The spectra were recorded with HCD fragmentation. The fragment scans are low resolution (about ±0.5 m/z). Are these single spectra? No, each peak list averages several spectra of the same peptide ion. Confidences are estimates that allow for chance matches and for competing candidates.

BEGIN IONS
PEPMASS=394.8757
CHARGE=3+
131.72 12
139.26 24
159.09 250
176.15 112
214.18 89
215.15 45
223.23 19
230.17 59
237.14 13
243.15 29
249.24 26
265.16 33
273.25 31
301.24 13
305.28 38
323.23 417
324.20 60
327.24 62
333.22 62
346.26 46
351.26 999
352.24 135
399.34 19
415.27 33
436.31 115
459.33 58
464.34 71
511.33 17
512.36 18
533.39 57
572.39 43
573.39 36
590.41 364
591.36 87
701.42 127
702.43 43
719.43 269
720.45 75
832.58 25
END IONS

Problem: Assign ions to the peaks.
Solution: {"351.26": "b3", "323.23": "a3", "590.41": "y5", "719.43": "y6", "159.09": "Imm-W", "352.24": "b3 M+1", "701.42": "y6-H2O", "436.31": "a4", "176.15": "b3++", "214.18": "b2", "591.36": "y5 M+1", "720.45": "y6 M+1", "464.34": "b4", "333.22": "b3-H2O", "533.39": "y4", "572.39": "y5-H2O", "415.27": "y3-NH3", "832.58": "y7"}

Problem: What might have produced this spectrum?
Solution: RGHIEGTAWR
Assignment confidence: almost certain

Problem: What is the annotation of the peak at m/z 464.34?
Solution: The signal at m/z 464.34 is annotated b4: the first 4 residues (RGHI), charge 1+.

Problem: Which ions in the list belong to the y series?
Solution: y4, y5, y6 and y7.

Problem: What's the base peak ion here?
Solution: You are looking at b3 at m/z 351.26, which corresponds to the first 3 residues (RGH), charge 1+.

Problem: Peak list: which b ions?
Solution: b2, b3 and b4.